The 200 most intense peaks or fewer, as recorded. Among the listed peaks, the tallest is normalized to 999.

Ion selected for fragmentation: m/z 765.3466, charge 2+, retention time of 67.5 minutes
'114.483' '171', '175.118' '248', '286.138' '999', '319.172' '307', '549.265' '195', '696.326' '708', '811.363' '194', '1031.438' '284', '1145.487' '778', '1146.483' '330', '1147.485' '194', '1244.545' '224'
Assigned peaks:
y1 +R 175.118
y3 +GS 319.172
y5 +TE 549.265
y6 +F 696.326
y7 +D 811.363
y9 +GY 1031.438
y10 +N 1145.487
y11 +V 1244.545
b3 +GDI 286.138
y10 13C 1146.483
y10 13C2 1147.485
Peptide: GDIVNGYDFTEGSR
Conf.: firm, 99%
Also possible: none
Elemental formula: C65H96N18O25 | Explained intensity: 96% | Bonds covered: 8 of 13 | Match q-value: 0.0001 | Precursor neutral mass: 1528.679 Da | Order taken from the database: G1-I3, G6-Y7, T10-E11, G12-S13

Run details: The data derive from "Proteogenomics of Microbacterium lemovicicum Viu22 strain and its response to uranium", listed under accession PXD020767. The sample derives from Microbacterium sp. LEw-1055. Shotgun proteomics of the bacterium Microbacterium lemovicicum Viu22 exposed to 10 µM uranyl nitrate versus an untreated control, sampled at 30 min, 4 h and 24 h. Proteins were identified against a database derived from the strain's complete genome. Sample details: strain: Viu22. Protein cleavage by trypsin. The data come from Q Exactive HF.